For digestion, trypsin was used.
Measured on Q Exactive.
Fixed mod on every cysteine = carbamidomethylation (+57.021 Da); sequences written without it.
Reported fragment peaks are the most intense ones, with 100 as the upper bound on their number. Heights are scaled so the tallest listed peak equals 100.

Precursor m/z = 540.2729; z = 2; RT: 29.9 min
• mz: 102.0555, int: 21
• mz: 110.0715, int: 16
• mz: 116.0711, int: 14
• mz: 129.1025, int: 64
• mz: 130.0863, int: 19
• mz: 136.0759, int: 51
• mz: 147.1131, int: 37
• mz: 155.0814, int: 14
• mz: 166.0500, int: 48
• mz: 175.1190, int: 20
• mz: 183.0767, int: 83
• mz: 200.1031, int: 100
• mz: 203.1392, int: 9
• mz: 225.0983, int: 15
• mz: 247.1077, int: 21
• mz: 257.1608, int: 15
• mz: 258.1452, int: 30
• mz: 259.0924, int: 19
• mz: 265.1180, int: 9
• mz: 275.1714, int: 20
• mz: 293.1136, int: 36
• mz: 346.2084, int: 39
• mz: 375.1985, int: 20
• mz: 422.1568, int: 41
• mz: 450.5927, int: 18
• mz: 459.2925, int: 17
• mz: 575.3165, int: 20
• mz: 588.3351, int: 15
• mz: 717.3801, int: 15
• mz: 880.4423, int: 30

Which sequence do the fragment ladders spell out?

The precursor, m/z 540.2729 with charge state 2+, has neutral mass 1078.531 Da.

y series, reading in from the C-terminus, initial value water plus a proton (19.018):
y1 147.1131: +128.0953 = K
y2 275.1714: +128.0583 = Q
y3 346.2084: +71.0370 = A
y4 459.2925: +113.0841 = L/I
y5 588.3351: +129.0426 = E
y6 717.3801: +129.0450 = E
y7 880.4423: +163.0622 = Y
Interval from the last y ion to the full peptide (MH+): 199.10 = a gap, perhaps A + Q

These singly charged ions give only part of the sequence: {199.10}YEELAQK. Leu and Ile weigh the same, so both are written L.

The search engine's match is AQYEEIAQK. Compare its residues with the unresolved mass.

199.10 Da is AQ, whose residues add up to 199.096.
Whole peptide: calculated 1078.529 Da, measured 1078.531.

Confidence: 0.99
What each peak is:
102.0555 imm(E)
129.1025 y1-H2O
130.0863 y1-NH3
136.0759 imm(Y)
147.1131 y1
183.0767 b2-NH3
200.1031 b2
257.1608 y2-H2O
258.1452 y2-NH3
259.0924 internal-EE
265.1180 internal-YE-CO
275.1714 y2
293.1136 internal-YE
346.2084 y3
422.1568 internal-YEE
459.2925 y4
588.3351 y5
717.3801 y6
880.4423 y7